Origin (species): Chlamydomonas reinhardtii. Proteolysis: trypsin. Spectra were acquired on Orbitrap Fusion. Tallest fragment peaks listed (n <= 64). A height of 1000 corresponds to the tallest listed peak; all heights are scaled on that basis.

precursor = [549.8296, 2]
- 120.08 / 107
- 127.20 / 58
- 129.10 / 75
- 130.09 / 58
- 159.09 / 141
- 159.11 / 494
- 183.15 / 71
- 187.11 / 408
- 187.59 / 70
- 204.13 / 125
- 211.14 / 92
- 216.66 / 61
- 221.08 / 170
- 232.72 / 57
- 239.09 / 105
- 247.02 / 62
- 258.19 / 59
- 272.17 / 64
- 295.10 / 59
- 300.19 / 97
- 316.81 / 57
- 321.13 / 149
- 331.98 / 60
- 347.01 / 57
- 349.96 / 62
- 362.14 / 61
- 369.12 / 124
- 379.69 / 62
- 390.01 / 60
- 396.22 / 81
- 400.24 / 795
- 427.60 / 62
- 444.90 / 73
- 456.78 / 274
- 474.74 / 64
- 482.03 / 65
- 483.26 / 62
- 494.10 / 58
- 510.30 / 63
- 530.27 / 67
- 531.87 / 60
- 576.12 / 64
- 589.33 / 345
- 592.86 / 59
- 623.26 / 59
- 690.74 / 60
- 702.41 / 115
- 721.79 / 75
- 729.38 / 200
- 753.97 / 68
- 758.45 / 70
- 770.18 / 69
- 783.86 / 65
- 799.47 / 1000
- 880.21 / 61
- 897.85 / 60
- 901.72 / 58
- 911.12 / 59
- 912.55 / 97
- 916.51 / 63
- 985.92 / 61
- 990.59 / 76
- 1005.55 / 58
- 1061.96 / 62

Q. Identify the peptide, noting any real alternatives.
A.
1) SVLPIGQSIGK, probability 99%

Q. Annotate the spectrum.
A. y1-H2O 129.10 | y1-NH3 130.09 | a2 159.11 | int LP-CO 183.15 | b2 187.11 | y2 204.13 | int LP 211.14 | b3 300.19 | int PIGQ 396.22 | y8++ 400.24 | y9++ 456.78 | int PIGQS 483.26 | y6 589.33 | y7 702.41 | y8 799.47 | y9 912.55

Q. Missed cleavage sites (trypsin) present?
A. There are none.